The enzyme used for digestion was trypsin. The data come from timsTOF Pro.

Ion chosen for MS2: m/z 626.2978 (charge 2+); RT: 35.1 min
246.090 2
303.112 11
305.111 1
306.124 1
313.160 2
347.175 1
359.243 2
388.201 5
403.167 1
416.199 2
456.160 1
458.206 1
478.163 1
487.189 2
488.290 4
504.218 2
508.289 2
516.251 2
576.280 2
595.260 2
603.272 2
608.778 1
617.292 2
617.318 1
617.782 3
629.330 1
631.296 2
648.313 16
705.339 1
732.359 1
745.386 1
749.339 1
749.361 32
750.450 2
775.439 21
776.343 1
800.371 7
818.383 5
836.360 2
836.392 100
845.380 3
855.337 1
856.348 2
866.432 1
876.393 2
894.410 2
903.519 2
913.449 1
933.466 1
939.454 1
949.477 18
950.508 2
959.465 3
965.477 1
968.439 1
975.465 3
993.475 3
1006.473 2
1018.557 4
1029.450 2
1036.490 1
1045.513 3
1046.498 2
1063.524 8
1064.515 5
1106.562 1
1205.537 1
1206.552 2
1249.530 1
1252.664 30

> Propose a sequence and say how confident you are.
GMNISTC(cam)EIAR
Confidence in the match: 99%

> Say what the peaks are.
246.09 int(MN); 303.11 b3; 359.24 y3; 388.20 a4; 403.17 int(C(cam)EI); 416.20 b4; 478.16 int(STC(cam)E); 617.29 p-H2O²⁺; 617.78 p-NH3²⁺; 648.31 y5; 749.36 y6; 818.38 y7-H2O; 836.39 y7; 949.48 y8; 1045.51 y9-H2O; 1046.50 y9-NH3; 1063.52 y9
Probable second peptide in the scan: SFDKPMSTVLK (2+, m/z 626.84): 775.44 y7; 993.48 b9; 1018.56 y9; 1106.56 b10